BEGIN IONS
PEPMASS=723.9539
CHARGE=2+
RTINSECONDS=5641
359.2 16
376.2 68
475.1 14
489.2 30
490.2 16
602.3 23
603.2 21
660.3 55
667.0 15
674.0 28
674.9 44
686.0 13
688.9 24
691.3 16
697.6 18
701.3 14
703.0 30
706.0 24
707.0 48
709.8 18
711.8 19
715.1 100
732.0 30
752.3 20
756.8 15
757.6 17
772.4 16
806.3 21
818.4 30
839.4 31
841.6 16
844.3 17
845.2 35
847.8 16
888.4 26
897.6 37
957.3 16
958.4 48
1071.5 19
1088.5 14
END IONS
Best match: (+229.16)-EMLELLIK(+229.16)
Posterior probability: 99%
Mods: a TMT 6/10/11-plex tag on the N-terminus and a TMT 6/10/11-plex tag on K8
Molecular formula: C61[13C]8H121N11[15N]2O17S
Calculated mass: 1445.8933 Da
Backbone bonds with an ion: 6 of 7
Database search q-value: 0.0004
From protein: Oligophrenin-1 (Ophn1, Q99J31)
Position in protein: 498-505
Taxon: Mus musculus
Observed mass: 1445.893 Da
Order not fixed by the main ion series: E4-L5
What each peak is:
715.1  parent-H2O++
376.2  y1
958.4  b6
845.2  b5
489.2  y2
602.3  y3
603.2  b3
1071.5  b7
490.2  b2
359.2  b1 or y1-NH3
1088.5  y7

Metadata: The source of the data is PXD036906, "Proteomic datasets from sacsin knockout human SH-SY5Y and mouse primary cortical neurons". In terms of species, the sample is from Mus musculus. Proteolysis was carried out with trypsin. Method used for fragmentation: CID. Fragments were measured at unit resolution, so match them within 0.5 m/z.